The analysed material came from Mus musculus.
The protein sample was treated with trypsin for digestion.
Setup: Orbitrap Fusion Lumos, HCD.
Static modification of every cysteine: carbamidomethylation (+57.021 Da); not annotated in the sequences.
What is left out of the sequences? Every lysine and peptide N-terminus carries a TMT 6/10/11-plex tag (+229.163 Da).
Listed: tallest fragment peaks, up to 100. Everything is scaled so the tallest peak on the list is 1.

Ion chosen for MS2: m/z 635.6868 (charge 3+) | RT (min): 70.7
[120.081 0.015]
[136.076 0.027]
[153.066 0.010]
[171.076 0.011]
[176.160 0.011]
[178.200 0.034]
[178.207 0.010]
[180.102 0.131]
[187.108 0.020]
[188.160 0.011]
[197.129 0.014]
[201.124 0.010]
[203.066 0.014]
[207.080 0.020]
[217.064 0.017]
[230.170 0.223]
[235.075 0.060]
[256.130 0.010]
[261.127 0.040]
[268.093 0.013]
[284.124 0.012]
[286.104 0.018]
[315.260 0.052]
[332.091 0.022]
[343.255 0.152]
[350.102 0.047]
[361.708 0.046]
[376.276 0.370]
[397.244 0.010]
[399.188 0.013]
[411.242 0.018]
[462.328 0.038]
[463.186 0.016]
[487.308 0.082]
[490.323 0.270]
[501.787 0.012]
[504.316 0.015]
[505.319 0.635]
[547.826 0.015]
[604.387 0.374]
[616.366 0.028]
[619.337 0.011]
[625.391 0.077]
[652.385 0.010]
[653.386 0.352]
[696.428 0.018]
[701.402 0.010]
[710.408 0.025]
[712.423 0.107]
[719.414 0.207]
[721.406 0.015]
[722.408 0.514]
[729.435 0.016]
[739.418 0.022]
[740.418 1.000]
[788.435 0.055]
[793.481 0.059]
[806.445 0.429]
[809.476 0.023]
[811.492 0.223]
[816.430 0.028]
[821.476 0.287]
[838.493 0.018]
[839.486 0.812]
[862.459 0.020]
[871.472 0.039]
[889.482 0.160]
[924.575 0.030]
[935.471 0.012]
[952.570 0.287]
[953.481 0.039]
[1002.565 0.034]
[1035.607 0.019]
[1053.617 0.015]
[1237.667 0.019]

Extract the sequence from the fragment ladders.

The precursor's neutral mass is 1904.039 Da, given m/z 635.6868 and charge 3+.

y ions in order from the C-terminus, measured from water plus a proton (19.018):
y1 376.276: +357.258 = K(+229.16)
y2 505.319: +129.043 = E
y3 604.387: +99.068 = V
y4 719.414: +115.027 = D
y5 806.445: +87.031 = S
y6 953.481: +147.036 = M(+15.99)
End of the y ladder to MH+: 951.56 = a gap of unknown composition

b ladder as read from the N-terminus, with a proton (1.007) as the base:
b1 343.255: +342.248 = L/I with the terminal +229.16
b2 490.323: +147.068 = F
b3 653.386: +163.063 = Y
b4 740.418: +87.032 = S
b5 839.486: +99.068 = V
b6 952.570: +113.084 = L/I

Peptide match LFYSVLM(+15.99)SDVEK; calc. mass 1904.037 Da. Caveat: nothing in these steps tells L from I.

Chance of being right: 99%
Fragment matches:
376.276 y1
505.319 y2
604.387 y3
719.414 y4
806.445 y5
953.481 y6
343.255 b1
490.323 b2
653.386 b3
740.418 b4
839.486 b5
952.570 b6
487.308 y2-H2O
701.402 y4-H2O
788.435 y5-H2O
889.482 y6-CH4SO
935.471 y6-H2O
1002.565 y7-CH4SO
722.408 b4-H2O
821.476 b5-H2O
1035.607 b7-CH4SO
1237.667 b9-CH4SO
315.260 a1
462.328 a2
625.391 a3
712.423 a4
811.492 a5
924.575 a6
187.108 int. SV
203.066 int. SD
207.080 int. M(+15.99)S-CO
217.064 int. M(+15.99)S-H2O
235.075 int. M(+15.99)S
261.127 int. LM(+15.99)
332.091 int. M(+15.99)SD-H2O
350.102 int. M(+15.99)SD
463.186 int. LM(+15.99)SD
120.081 immonium F
136.076 immonium Y
230.170 whole tag